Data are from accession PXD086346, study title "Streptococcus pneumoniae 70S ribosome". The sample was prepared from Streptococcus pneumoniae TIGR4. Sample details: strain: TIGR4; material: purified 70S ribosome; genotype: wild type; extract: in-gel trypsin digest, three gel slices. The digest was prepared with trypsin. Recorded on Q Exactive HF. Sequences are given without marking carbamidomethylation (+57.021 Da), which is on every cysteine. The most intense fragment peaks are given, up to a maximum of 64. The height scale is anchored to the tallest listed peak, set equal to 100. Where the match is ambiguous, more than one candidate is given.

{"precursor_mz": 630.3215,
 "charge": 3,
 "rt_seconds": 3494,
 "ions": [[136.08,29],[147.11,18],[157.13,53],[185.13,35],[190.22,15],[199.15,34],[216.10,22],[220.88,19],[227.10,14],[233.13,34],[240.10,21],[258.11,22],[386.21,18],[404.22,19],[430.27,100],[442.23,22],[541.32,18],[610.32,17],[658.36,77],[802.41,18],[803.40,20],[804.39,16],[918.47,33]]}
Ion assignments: {"147.11": "y_1 +K", "430.27": "y_4 +PSV", "658.36": "y_6 +PM", "918.47": "y_8 +PY", "185.13": "b_2 +AL", "442.23": "b_4 +EQ", "804.39": "y_7-17", "610.32": "b_6-18", "157.13": "a_2", "216.10": "SQ internal", "240.10": "EQ-18 internal", "258.11": "EQ internal", "136.08": "immonium Y"}
Possible peptides:
  ALEQVSQQSPYPMPSVK 90%
Modifications: none; Calculated monoisotopic mass: 1887.9400 Da; Error: +1.4 ppm; Bonds covered: 6 of 16; From protein: Penicillin-binding protein 2x (pbpX, P14677); Protein positions: 626-642; Measured neutral mass: 1887.943 Da